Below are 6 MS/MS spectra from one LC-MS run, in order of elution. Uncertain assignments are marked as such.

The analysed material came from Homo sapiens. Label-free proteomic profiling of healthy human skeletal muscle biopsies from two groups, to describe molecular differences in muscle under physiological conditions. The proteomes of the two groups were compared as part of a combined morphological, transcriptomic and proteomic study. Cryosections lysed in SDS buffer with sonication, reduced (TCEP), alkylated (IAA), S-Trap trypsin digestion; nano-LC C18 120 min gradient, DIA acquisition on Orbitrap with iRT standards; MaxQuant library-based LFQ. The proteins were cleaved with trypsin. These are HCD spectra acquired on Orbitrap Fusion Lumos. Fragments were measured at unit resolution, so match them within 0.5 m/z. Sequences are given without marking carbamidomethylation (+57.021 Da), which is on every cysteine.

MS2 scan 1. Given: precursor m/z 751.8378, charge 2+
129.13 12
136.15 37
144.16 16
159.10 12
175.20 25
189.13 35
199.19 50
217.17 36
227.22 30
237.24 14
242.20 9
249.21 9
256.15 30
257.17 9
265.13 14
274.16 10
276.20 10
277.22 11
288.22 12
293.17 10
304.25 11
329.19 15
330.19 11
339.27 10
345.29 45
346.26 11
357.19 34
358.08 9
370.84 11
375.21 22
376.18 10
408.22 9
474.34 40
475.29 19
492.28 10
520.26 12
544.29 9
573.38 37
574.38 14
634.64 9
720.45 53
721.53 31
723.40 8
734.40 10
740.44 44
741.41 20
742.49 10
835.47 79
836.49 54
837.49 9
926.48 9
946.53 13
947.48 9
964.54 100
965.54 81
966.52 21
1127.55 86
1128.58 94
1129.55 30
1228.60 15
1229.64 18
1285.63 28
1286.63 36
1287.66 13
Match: DTGTYEDFVEGLR at M+1
Confidence: highly likely
Calculated monoisotopic mass: 1500.6733 Da; Intensity explained: 56%; Bonds covered: 11 of 12
Assignments:
immonium Y	136.15
y1	175.20
a2	189.13
b2-H2O	199.19
b2	217.17
b3-H2O	256.15
b3	274.16
y2	288.22
y3	345.29
b4-H2O	357.19
b4-H2O isotope	358.08
b4	375.21
y4	474.34
b5-H2O	520.26
y5	573.38
y5 isotope	574.38
y6	720.45
y6 isotope	721.53
y7	835.47
y7 isotope	836.49
y8-H2O	946.53
y8	964.54
y9	1127.55
y10	1228.60
y11	1285.63

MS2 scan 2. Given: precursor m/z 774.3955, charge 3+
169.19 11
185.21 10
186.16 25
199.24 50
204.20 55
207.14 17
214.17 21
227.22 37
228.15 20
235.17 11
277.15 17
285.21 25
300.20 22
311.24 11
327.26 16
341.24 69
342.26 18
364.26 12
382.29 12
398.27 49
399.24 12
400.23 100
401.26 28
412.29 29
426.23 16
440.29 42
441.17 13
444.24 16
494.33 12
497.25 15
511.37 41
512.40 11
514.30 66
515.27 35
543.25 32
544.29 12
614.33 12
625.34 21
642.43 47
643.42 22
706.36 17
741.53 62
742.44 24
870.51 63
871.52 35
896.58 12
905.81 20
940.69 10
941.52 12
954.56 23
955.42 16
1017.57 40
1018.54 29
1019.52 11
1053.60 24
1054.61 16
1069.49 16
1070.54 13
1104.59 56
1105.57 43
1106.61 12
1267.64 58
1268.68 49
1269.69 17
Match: IINVAPSDSGVYSFEVQNPVGK at M+1
Confidence: less likely
Runners-up: IINVAPSDSGVYSFEVQ[Deamidated]NPVGK, less likely; IINVAPSDSGVYSFEVQN[Deamidated]PVGK, less likely
Assignments for the leading candidate:
y2-H2O	186.16
a2	199.24
y2	204.20
b2	227.22
y3-H2O	285.21
b3	341.24
y4-H2O	382.29
y4	400.23
y4 isotope	401.26
a4	412.29
b4	440.29
b4 isotope	441.17
b5-NH3	494.33
b5	511.37
b5 isotope	512.40
y5	514.30
y6-NH3 or y11-H2O++	625.34
y6	642.43
y6 isotope	643.42
y7	741.53
y7 isotope	742.44
y8	870.51
y8 isotope	871.52
y17-H2O++	896.58
y17++	905.81
b10	954.56
b10 isotope	955.42
y9	1017.57
y9 isotope	1018.54
b11	1053.60
b11 isotope	1054.61
y10	1104.59
y10 isotope	1105.57
y11	1267.64
y11 isotope	1268.68

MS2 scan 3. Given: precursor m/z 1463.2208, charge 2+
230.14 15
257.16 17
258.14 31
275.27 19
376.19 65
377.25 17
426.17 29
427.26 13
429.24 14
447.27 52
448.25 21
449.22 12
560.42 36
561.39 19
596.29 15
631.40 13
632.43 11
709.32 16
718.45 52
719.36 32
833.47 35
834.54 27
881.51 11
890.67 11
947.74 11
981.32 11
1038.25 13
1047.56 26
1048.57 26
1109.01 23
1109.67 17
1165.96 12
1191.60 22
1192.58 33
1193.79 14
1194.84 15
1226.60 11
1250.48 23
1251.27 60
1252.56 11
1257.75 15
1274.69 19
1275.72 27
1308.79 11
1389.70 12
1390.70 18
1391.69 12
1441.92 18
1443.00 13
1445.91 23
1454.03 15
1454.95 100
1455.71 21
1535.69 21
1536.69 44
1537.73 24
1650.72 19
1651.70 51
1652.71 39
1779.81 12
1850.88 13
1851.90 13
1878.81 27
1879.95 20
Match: YFDLGLPN[Deamidated]RDQTDDQVTIDSALATQK
Confidence: about even
Runners-up: YFDLGLPNRDQ[Deamidated]TDDQVTIDSALATQK, less likely; YFDLGLPNRDQTDDQ[Deamidated]VTIDSALATQK, less likely
Same sequence; the site is what is uncertain.
Assignments for the leading candidate:
y2-H2O	257.16
y2-NH3	258.14
y2	275.27
y3	376.19
y3 isotope	377.25
b3	426.17
y4-H2O	429.24
y4	447.27
y4 isotope	448.25
y5	560.42
b5	596.29
y6	631.40
b6	709.32
y7	718.45
y8	833.47
y10	1047.56
y20++	1109.01
b10	1192.58
y12-NH3	1257.75
y12	1274.69
b23++	1275.72
y13	1389.70
precursor-H2O++	1454.03
b13	1536.69
b13 isotope	1537.73
b14	1651.70
b14 isotope	1652.71
b15	1779.81
a16	1850.88
b16	1878.81
b16 isotope	1879.95

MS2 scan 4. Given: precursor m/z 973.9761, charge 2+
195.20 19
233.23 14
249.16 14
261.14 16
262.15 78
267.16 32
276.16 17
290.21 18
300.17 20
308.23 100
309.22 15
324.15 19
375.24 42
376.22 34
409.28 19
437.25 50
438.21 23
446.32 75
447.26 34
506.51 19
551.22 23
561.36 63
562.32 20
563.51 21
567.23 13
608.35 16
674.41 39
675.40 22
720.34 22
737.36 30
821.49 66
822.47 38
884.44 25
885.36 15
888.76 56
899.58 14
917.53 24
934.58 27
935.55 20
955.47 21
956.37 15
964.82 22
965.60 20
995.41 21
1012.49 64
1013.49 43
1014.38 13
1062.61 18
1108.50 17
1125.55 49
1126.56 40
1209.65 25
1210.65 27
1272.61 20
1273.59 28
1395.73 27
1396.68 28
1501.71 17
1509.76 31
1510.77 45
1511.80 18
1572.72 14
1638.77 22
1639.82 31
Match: IGHENGEFQ[Deamidated]IFLDALDK
Confidence: more likely than not
Runners-up: IGHENGEFQIFLDALDK at M+1, less likely
Either deamidation, or the instrument picked a heavier isotope.
Assignments for the leading candidate:
y2	262.15
b3-H2O	290.21
b3	308.23
y3	375.24
a4	409.28
b4	437.25
y4	446.32
b5	551.22
y5	561.36
y5 isotope	562.32
b6	608.35
y6	674.41
y6 isotope	675.40
b7-NH3	720.34
b7	737.36
y7	821.49
y7 isotope	822.47
b8	884.44
b8 isotope	885.36
y8-NH3 or y16++	917.53
y8	934.58
y8 isotope	935.55
precursor-H2O++	964.82
b9-H2O	995.41
b10-H2O	1108.50
y10	1210.65
b11	1273.59
y12	1396.68
b13	1501.71
y13	1510.77
y13 isotope	1511.80
b14	1572.72
y14	1639.82

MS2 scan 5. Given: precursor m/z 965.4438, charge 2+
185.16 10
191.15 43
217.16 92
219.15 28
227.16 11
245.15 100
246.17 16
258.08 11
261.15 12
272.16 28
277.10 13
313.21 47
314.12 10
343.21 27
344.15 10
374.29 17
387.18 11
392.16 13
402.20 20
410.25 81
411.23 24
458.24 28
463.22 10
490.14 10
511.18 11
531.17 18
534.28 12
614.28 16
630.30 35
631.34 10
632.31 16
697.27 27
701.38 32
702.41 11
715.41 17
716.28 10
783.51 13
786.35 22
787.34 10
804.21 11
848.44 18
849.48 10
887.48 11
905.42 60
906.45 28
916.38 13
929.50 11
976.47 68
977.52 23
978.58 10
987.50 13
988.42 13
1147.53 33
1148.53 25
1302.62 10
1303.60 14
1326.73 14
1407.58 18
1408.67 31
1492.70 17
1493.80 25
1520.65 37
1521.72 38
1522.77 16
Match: AFEDAAEEFHPYIPFF
Confidence: almost certain
Calculated monoisotopic mass: 1928.8621 Da; Intensity explained: 29%; Bonds covered: 7 of 15
Assignments:
a2	191.15
b2	219.15
y2	313.21
y3-H2O	392.16
y3	410.25
y3 isotope	411.23
b4	463.22
b5	534.28
y6	783.51
b10	1147.53
b10 isotope	1148.53
b12	1407.58
a13	1492.70
b13	1520.65
b13 isotope	1521.72

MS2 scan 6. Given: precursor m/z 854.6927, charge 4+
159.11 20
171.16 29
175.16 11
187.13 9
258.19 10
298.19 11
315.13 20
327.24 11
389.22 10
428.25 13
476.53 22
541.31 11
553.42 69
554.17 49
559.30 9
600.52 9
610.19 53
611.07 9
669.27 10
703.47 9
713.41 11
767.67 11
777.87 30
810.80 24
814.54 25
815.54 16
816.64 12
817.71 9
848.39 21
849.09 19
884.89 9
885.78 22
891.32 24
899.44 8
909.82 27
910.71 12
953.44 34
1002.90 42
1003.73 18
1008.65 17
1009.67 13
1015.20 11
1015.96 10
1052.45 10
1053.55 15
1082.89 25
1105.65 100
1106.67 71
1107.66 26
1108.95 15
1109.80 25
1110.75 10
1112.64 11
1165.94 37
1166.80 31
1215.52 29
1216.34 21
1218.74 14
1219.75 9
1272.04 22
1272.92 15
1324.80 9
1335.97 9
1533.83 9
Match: GLSDGEWQLVLNVWGKVEADIPGHGQ[Deamidated]EVLIR
Confidence: about even
Runners-up: GLSDGEWQLVLN[Deamidated]VWGKVEADIPGHGQEVLIR, less likely
Same sequence; the site is what is uncertain.
Assignments for the leading candidate:
immonium W	159.11
b2	171.16
y1	175.16
b3	258.19
b6-H2O	541.31
b6	559.30
y11++	610.19
y18+++	669.27
y13++	703.47
y21+++	777.87
y24+++	891.32
y17++	909.82
y25+++	953.44
y18++	1002.90
y19++	1052.45
y29+++	1082.89
y20++	1109.80
y21++	1165.94
y22++	1215.52
y23++	1272.04